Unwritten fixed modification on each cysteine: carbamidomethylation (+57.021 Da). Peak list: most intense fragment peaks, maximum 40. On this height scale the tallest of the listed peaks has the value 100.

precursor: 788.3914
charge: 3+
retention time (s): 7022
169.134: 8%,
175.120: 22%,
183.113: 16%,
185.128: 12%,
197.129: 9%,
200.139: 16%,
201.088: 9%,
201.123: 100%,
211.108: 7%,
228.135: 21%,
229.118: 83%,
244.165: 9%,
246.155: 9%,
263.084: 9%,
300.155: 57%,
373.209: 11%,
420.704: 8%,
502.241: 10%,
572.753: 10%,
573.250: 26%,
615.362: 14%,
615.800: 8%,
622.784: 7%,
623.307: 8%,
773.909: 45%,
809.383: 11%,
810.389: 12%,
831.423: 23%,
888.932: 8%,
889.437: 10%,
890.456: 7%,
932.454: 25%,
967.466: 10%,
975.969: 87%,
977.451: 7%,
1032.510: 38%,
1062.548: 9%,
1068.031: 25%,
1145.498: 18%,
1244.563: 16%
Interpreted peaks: 175.120 (y(1)); 615.362 (y(5)); 773.909 (y(13)++); 831.423 (y(14)++); 888.932 (y(15)++); 932.454 (y(16)++); 975.969 (y(17)++); 1032.510 (y(18)++); 1068.031 (y(19)++); 229.118 (b(2)); 300.155 (b(3)); 211.108 (b(2)-H2O); 201.123 (a(2)); 185.128 (LA internal); 200.139 (LN-CO internal); 228.135 (LN internal); 889.437 (y(15)++ isotope)
Rank 1: DLALSSDDYGRDLNNVQALQR (very likely)
Mods: none; Elemental formula: C98H159N31O37; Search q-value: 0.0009; Protein: Spectrin alpha chain (spc-1, Q21408); Position in protein: 292-312; Species: Caenorhabditis elegans; Order taken from the database: D1-L2, Y9-V16, Q17-Q20

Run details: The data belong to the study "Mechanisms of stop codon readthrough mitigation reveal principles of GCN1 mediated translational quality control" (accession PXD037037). The study's record names Caenorhabditis elegans and Homo sapiens. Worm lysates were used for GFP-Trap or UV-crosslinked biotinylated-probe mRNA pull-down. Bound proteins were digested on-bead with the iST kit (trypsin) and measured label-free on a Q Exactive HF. Proteins were digested with trypsin. Instrument: Q Exactive HF (fragmentation by HCD).